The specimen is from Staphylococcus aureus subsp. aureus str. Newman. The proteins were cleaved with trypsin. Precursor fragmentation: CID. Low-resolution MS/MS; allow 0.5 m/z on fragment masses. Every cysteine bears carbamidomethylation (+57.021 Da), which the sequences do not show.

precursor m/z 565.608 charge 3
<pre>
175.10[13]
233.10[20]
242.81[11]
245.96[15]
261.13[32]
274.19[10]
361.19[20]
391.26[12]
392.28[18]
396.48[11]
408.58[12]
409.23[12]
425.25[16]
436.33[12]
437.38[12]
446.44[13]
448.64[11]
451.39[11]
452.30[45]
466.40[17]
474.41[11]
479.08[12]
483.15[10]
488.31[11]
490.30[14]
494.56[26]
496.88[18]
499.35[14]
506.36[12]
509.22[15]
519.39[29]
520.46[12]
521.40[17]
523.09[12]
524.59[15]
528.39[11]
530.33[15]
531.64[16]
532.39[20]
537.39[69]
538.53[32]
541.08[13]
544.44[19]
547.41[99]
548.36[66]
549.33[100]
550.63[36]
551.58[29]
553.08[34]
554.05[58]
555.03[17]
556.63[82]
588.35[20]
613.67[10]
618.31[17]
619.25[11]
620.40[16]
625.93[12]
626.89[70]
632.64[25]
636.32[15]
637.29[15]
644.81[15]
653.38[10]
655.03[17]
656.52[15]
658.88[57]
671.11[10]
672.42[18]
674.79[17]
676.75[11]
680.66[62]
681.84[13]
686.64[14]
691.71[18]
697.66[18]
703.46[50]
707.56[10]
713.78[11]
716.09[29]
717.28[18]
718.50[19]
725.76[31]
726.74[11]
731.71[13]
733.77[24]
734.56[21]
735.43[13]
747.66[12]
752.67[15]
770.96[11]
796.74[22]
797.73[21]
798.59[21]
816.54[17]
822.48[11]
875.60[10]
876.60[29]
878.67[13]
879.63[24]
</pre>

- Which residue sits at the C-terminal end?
  R = arginine.

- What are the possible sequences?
  EAEILCYIDNIDAR (very high)

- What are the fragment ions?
  556.63: b5; 626.89: y10++; 703.46: y6; 725.76: b12++; 879.63: b7; 361.19: y3; 588.35: y5; 496.88: b8++; 816.54: y7; 474.41: y4

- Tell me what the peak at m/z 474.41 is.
  Ion: y4. m/z: 474.41. Corresponds to the last 4 residues (IDAR), charge 1+.